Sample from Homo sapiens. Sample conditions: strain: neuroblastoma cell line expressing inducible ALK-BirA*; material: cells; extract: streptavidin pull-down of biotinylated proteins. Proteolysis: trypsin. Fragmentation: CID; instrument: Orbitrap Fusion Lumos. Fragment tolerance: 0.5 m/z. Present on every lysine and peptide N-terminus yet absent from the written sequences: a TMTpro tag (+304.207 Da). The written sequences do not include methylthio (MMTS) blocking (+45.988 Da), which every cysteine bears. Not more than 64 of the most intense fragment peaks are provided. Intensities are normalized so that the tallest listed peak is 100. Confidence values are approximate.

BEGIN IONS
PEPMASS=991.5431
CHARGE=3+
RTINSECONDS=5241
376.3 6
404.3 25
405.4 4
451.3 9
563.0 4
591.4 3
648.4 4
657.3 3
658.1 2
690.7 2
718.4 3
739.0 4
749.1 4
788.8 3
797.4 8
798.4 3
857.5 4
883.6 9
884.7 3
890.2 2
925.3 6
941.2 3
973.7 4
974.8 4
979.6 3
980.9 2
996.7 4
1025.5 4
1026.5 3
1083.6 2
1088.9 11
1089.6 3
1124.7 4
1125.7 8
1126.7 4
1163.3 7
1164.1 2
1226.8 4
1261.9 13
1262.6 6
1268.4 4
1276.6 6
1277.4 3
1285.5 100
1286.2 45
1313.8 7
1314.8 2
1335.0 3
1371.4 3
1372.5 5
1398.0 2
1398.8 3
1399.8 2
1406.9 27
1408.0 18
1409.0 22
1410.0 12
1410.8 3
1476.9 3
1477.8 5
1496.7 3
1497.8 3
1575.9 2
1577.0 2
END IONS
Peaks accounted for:
  451.3 y1 +K
  883.6 y2 +K
  996.7 y3 +I
  1125.7 y4 +E
  1226.8 y5 +T
  1313.8 y6 +S
  1476.9 y7 +Y
  739.0 y7^2+
  1575.9 y8 +V
  1088.9 y14^2+
  1163.3 y15^2+ +C
  1285.5 y17^2+ +PF
  404.3 b1 +V
  648.4 b3 +PF
  797.4 b4 +C
  1025.5 b6 +PM
  1124.7 b7 +V
  1496.7 b11
  749.1 b11^2+
  1261.9 b17^2+
  376.3 a1
  405.4 b1 iso1
  798.4 b4 iso1
  884.7 y2 iso1
  1026.5 b6 iso1
  1126.7 y4 iso1
  1314.8 y6 iso1
  1497.8 b11 iso1
  1577.0 y8 iso1
Suggested sequence: VPFCPMVGSEVYSTEIKK (prob. 0.99)
Mods: only the fixed ones
Molecular formula: C116[13C]21H221N23[15N]6O36S3
Cleavages seen: 13 of 17
Source protein: RuvB-like 1 (RUVBL1, Q9Y265)
Protein's organism: Homo sapiens
Observed mass: 2971.607 Da